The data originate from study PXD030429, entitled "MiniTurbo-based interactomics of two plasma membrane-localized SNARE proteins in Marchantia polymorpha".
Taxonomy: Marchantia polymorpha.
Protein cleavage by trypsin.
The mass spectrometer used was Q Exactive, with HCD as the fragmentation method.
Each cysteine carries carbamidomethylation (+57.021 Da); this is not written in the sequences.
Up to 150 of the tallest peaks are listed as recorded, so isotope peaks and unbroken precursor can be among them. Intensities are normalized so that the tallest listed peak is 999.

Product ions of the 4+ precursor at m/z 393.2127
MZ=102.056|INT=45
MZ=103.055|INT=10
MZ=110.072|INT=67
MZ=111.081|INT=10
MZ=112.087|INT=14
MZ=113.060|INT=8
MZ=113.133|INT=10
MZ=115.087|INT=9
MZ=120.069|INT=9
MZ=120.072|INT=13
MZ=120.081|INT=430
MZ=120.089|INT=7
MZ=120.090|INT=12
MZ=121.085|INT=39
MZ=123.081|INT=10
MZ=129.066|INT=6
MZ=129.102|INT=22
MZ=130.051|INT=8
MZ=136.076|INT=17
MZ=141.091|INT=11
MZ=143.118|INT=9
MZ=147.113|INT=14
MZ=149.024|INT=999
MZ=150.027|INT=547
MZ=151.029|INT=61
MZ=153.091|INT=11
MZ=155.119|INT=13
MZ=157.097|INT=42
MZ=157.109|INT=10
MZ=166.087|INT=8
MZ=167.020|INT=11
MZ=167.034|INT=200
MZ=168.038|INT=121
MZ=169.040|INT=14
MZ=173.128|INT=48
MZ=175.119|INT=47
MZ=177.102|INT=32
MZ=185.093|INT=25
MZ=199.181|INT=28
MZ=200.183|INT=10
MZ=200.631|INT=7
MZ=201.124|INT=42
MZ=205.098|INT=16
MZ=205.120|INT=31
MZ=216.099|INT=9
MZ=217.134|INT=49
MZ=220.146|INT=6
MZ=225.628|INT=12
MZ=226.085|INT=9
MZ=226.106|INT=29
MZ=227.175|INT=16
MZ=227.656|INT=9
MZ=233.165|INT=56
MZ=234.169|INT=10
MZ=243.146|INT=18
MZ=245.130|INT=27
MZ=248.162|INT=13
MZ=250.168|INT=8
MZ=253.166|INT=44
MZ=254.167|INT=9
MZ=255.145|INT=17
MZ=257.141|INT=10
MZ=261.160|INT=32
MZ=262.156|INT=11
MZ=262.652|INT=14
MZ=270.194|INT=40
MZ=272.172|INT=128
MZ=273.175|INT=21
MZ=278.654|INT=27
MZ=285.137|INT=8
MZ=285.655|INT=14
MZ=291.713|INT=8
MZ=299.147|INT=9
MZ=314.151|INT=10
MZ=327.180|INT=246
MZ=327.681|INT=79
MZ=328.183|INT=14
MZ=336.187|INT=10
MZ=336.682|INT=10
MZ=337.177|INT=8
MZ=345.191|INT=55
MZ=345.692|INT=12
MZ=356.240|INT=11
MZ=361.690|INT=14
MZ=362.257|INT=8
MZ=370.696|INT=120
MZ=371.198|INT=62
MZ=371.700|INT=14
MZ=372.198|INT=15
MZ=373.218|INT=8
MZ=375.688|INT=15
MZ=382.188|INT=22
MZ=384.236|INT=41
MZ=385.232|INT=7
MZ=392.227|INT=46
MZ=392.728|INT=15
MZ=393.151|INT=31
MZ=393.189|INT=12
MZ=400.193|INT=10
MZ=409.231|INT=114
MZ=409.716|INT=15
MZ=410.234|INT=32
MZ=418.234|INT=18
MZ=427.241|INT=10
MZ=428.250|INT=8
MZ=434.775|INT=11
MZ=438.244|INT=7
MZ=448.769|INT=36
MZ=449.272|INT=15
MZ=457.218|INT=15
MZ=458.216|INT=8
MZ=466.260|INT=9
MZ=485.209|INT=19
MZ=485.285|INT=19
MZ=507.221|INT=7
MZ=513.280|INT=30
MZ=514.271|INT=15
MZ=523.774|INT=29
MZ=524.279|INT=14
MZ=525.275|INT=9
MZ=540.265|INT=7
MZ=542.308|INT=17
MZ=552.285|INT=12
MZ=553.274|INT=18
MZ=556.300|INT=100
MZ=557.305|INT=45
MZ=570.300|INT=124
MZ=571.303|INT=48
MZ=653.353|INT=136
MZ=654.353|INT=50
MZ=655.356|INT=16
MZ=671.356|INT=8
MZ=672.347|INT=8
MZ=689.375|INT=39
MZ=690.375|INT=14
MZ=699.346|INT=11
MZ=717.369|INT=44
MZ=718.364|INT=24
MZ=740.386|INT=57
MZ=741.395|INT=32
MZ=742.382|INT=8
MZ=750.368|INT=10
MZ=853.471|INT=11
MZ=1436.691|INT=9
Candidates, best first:
* LRNEGFLSPFHPR | 99%
Formula: C72H108N22O18
Calculated mass: 1568.8212 Da
Error: +0.3 ppm
Matched intensity: 51%
Source protein: Uncharacterized protein (Mp_4g05140, A0AAF6B6J3)
Position in protein: 299-311
Observed mass: 1568.822 Da
Peak identities: immonium E (102.056); immonium H (110.072); immonium R-17 (112.087); immonium F (120.081); immonium F 13C (121.085); int SP-28 (157.097); y1-18 (157.109); int LS-28 (173.128); y1 (175.119); int GF-28 (177.102); int SP (185.093); int LS (201.124); int GF (205.098); y3^2+ (205.120); int PF-28 (217.134); int FL-28 (233.165); int FL-28 13C (234.169); int PF (245.130); b2-17 (253.166); b2-17 13C (254.167); y2-17 (255.145); b4^2+ (257.141); int FL (261.160); b2 (270.194); y2 (272.172); y2 13C (273.175); y4^2+ (278.654); int FH (285.137); b5^2+ (285.655); y5^2+ (327.180); y5^2+ 13C (327.681); y5^2+ 13C2 (328.183); a3 (356.240); y6-18^2+ (361.690); y6^2+ (370.696); y6^2+ 13C (371.198); y6^2+ 13C2 (371.700); int PFH (382.188); b3 (384.236); int RNE (400.193); y3 (409.231); y3 13C (410.234); y7-18^2+ (418.234); y7^2+ (427.241); int RNEG (457.218); a4 (485.285); b4 (513.280); a5 (542.308); b5-18 (552.285); b5-17 (553.274); y4 (556.300); y4 13C (557.305); b5 (570.300); b5 13C (571.303); y5 (653.353); y5 13C (654.353); y5 13C2 (655.356); a6 (689.375); a6 13C (690.375); b6 (717.369); y6 (740.386); y6 13C (741.395); y7 (853.471)